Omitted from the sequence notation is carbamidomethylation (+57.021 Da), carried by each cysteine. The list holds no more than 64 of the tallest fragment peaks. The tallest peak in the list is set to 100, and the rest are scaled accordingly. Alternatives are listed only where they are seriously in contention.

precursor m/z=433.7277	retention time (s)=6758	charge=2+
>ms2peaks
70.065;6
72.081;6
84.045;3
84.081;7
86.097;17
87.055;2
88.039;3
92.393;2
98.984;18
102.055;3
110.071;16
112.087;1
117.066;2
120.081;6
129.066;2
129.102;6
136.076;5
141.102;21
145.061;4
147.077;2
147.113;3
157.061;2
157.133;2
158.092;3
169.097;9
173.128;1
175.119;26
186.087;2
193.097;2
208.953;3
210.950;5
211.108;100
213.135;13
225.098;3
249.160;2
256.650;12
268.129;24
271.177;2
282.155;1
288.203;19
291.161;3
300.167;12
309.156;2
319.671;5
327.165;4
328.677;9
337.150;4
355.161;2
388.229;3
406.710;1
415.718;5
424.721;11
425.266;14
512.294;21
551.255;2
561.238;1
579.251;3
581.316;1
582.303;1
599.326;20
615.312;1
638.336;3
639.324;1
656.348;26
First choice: IN(-nh3)GSSHLR, probability 0.75
Observed mass: 865.441 Da
Labelled peaks: 175.119 -> y1 +R, 288.203 -> y2 +L, 425.266 -> y3 +H, 512.294 -> y4 +S, 256.650 -> y4 2+, 599.326 -> y5 +S, 300.167 -> y5 2+, 656.348 -> y6 +G, 328.677 -> y6 2+, 211.108 -> b2 +IN(-nh3), 268.129 -> b3 +G, 355.161 -> b4 +S, 579.251 -> b6 +SH, 158.092 -> y1-NH3, 271.177 -> y2-NH3, 581.316 -> y5-H2O, 582.303 -> y5-NH3, 291.161 -> y5-H2O 2+, 638.336 -> y6-H2O, 639.324 -> y6-NH3, 319.671 -> y6-H2O 2+, 193.097 -> b2-H2O, 337.150 -> b4-H2O, 561.238 -> b6-H2O, 327.165 -> a4, 551.255 -> a6, 424.721 -> p-H2O 2+, 117.066 -> internal GS-CO, 145.061 -> internal GS, 225.098 -> internal SH, 86.097 -> L/I immonium, 110.071 -> H immonium, 112.087 -> R-NH3 immonium

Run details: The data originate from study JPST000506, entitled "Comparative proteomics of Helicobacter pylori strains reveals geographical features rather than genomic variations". Sample details: organism: Helicobacter pylori. Peptides were generated by digestion with trypsin.